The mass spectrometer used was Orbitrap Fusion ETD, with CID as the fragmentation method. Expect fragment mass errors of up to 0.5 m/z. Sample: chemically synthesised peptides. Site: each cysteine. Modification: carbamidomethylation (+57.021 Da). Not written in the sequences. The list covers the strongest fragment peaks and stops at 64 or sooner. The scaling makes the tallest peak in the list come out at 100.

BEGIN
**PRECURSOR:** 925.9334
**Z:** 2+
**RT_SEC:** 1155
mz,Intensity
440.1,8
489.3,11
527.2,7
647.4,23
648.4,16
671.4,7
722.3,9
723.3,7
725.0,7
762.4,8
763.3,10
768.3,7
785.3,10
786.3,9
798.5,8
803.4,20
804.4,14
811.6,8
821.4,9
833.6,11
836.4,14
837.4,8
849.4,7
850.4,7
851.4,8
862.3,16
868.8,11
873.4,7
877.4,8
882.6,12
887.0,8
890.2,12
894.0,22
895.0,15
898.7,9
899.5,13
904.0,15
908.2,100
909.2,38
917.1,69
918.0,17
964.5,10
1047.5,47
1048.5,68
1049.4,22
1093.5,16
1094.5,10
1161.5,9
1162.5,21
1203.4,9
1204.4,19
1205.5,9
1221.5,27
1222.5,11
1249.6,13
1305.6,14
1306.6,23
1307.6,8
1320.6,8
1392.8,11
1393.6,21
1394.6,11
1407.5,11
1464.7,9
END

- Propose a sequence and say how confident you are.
  LAASTSVQEQNTTDEEK
Probability correct: 0.99

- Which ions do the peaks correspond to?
  - y6, 722.3
- y14++, 798.5
- y7, 836.4
- y7 iso1, 837.4
- p-H2O++, 917.1
- y8, 964.5
- y9, 1093.5
- y9 iso1, 1094.5
- y10-H2O, 1203.4
- y10-NH3, 1204.4
- y10-NH3 iso1, 1205.5
- y10, 1221.5
- y10 iso1, 1222.5
- y11, 1320.6
- y12, 1407.5

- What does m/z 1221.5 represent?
  m/z 1221.5 is identified as y10, representing the last 10 residues (QEQNTTDEEK), charge 1+.